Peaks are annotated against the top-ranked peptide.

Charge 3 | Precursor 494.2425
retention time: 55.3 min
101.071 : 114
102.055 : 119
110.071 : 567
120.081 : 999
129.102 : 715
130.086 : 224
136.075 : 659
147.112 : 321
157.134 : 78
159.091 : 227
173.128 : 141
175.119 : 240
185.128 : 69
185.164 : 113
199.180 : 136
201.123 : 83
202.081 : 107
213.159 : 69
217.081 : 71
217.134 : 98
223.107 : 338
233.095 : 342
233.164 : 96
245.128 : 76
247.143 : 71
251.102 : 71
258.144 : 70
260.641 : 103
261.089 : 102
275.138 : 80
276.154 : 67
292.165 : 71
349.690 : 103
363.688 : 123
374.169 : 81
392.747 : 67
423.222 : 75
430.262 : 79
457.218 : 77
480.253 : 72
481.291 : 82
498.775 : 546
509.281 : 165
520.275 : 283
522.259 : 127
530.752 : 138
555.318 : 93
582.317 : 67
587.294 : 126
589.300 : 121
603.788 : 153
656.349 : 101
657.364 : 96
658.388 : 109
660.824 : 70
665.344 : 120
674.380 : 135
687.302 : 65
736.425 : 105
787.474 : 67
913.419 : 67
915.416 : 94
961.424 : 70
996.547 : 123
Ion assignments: 120.08: imm F; 129.10: y1-H2O; 136.08: imm Y; 110.07: imm H; 147.11: y1; 520.28: y4; 130.09: y1-NH3; 603.79: y9^2; 522.26: y8^2; 102.06: imm E; 260.64: y4^2; 915.42: y7; 374.17: int. PFE; 275.14: b2; 423.22: y3; 247.14: a2; 258.14: y2-H2O; 276.15: y2
Leading candidate: (fo)-FVYKEEHPFEK
P(correct): 0.70

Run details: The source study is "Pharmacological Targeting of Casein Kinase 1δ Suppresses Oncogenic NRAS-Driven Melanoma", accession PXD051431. The origin of the sample is Homo sapiens. Experimental condition: material: cells; treatment: bait: FLAG-S-USP46; extract: tandem affinity purification (anti-FLAG then S-protein). For digestion, trypsin was used. MS2 spectra: HCD, acquired on Q Exactive.